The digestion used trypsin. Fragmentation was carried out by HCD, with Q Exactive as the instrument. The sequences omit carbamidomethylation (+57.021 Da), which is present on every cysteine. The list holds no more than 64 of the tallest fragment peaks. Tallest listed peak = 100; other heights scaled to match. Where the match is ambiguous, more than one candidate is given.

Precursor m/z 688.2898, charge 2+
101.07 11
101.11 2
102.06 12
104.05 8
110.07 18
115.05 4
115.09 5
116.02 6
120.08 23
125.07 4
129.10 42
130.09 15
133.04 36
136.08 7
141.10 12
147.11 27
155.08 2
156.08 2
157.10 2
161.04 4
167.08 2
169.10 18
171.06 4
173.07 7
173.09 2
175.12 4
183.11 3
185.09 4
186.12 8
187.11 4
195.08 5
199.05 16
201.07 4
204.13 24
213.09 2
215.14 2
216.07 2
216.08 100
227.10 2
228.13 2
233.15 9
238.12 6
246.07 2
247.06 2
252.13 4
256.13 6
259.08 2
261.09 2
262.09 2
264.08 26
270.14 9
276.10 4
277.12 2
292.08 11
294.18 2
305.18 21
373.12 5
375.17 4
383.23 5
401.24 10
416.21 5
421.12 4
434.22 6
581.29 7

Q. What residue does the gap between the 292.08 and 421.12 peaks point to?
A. It works out to 129.04, which fits glutamate (E) (residue mass 129.04).

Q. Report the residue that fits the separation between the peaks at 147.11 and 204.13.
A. Taking the difference yields 57.02, in agreement with glycine (G), residue mass 57.02.

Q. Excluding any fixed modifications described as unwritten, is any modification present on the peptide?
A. Yes. Modification list: oxidation on M4.

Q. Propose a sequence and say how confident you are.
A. CMEM[Oxidation]NLFETGK
Match probability: 99%
Other possibilities: -

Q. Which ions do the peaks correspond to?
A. 147.11 [y1], 204.13 [y2], 305.18 [y3], 434.22 [y4], 581.29 [y5], 292.08 [b2], 421.12 [b3], 129.10 [y1-H2O], 130.09 [y1-NH3], 186.12 [y2-H2O], 187.11 [y2-NH3], 416.21 [y4-H2O], 133.04 [a1], 264.08 [a2], 375.17 [internal M[Oxidation]NL], 101.11 [Imm-K], 102.06 [Imm-E], 104.05 [Imm-M], 120.08 [Imm-F]

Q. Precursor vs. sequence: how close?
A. Theory gives m/z 688.2882; the error is then +2.4 ppm.